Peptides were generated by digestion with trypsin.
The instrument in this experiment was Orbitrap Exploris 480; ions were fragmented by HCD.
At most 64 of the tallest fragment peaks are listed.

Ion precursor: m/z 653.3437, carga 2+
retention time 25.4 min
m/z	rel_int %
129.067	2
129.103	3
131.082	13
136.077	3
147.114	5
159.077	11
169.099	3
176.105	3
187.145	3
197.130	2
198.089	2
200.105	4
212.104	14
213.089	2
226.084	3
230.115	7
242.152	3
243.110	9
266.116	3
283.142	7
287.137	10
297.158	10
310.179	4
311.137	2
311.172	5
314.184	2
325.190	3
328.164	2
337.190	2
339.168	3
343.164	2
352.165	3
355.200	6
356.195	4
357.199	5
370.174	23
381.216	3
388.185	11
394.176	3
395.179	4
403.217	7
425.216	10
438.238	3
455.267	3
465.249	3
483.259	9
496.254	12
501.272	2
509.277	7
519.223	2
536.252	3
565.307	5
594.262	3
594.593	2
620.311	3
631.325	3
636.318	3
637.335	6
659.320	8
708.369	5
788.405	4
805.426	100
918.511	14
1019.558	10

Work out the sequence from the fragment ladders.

Precursor m/z 653.3437 at 2+ works out to 1304.673 Da neutral mass.

y ladder, starting at 19.018 for water plus a proton, read from the C-terminus:
y1 147.114: +128.096 = K
y2 310.179: +163.065 = Y
y3 381.216: +71.037 = A
y4 509.277: +128.061 = Q
y5 637.335: +128.058 = Q
y6 708.369: +71.034 = A
y7 805.426: +97.057 = P
y8 918.511: +113.085 = L/I
y9 1019.558: +101.047 = T
MH+ minus the last y ion: 286.12 = a gap that this step does not resolve

The b ions, taken from the N-terminus, build up from a proton (1.007):
b2 159.077: +158.070 = possibly A + S, or G + T (order not shown)
b3 287.137: +128.060 = Q
b4 388.185: +101.048 = T
b5 501.272: +113.087 = L/I

That gives <158.070>QTLPAQQAYK; these steps do not settle the rest. Leu and Ile weigh the same, so both are written L.

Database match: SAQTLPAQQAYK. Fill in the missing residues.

158.070 = SA (calculated 158.069)
Its calculated mass is 1304.672 Da, and the precursor gives 1304.673.

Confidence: high
Labelled peaks:
y1-H2O 129.103
a2 131.082
immonium Y 136.077
y1 147.114
b2 159.077
int PA 169.099
int AQ 200.105
int QT-H2O 212.104
int QT 230.115
b3 287.137
int PAQ 297.158
y2 310.179
int AQQ 328.164
b4-H2O 370.174
y3 381.216
b4 388.185
y7++ 403.217
int PAQQ 425.216
b5-H2O 483.259
int PAQQA 496.254
b5 501.272
y4 509.277
y10-H2O++ 565.307
y5-NH3 620.311
y5 637.335
int PAQQAY 659.320
y6 708.369
y7-NH3 788.405
y7 805.426
y8 918.511
y9 1019.558